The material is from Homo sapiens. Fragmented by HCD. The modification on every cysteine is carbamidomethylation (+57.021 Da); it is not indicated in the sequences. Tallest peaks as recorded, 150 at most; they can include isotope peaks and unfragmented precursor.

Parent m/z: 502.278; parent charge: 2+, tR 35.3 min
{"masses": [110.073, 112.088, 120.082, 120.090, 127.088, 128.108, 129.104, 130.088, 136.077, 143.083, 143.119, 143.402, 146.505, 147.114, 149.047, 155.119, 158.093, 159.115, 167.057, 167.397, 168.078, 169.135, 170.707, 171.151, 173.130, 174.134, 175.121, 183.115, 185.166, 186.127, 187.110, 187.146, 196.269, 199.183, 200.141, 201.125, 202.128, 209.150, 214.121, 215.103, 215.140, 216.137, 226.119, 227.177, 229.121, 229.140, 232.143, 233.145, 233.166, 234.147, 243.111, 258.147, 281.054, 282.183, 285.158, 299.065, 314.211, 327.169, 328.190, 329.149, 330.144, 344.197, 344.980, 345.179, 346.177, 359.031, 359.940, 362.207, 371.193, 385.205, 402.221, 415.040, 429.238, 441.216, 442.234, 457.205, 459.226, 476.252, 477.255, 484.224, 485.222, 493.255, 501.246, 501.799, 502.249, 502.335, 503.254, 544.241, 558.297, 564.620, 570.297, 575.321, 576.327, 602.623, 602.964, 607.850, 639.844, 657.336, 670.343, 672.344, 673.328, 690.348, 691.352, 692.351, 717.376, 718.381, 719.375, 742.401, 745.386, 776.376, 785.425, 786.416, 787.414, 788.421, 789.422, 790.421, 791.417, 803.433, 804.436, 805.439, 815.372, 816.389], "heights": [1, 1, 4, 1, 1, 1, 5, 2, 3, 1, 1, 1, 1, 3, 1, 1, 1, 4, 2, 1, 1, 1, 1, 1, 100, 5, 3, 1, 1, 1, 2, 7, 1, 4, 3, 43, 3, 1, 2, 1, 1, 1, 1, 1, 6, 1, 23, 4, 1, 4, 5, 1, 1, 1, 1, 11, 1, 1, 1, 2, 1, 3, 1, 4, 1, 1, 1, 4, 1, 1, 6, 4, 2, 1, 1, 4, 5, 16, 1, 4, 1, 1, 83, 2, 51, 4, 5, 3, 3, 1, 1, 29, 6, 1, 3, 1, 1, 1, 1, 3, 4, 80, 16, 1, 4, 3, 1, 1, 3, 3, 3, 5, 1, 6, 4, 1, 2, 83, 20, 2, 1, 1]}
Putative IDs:
  SLIDVNQSK (0.99)
Mods: none | Monoisotopic mass: 1002.5346 Da | Matched intensity: 62% | Bond coverage: 7 of 8
Fragment annotation: {"129.10": "y1-H2O+", "130.09": "y1-NH3+", "147.11": "y1+", "173.13": "a2+", "174.13": "a2+ isotope", "183.12": "b2-H2O+", "186.13": "internal-VN-CO", "187.11": "internal-DV-CO", "199.18": "internal-LI-CO", "201.13": "b2+", "202.13": "b2+ isotope", "214.12": "internal-VN", "215.10": "internal-DV", "216.14": "y2-H2O+", "227.18": "internal-LI", "229.12": "internal-ID", "234.15": "y2+", "243.11": "internal-NQ", "314.21": "b3+", "328.19": "internal-IDV", "329.15": "internal-DVN", "330.14": "internal-NQS", "344.20": "y3-H2O+", "345.18": "y3-NH3+", "362.21": "y3+", "402.22": "y7++", "429.24": "b4+", "442.23": "internal-IDVN", "459.23": "y4-NH3+", "476.25": "y4+", "477.26": "y4+ isotope", "558.30": "y5-NH3+", "575.32": "y5+", "576.33": "y5+ isotope", "672.34": "y6-H2O+", "673.33": "y6-NH3+", "690.35": "y6+", "691.35": "y6+ isotope", "692.35": "y6+ 2nd isotope", "785.43": "y7-H2O+", "803.43": "y7+", "804.44": "y7+ isotope", "805.44": "y7+ 2nd isotope"}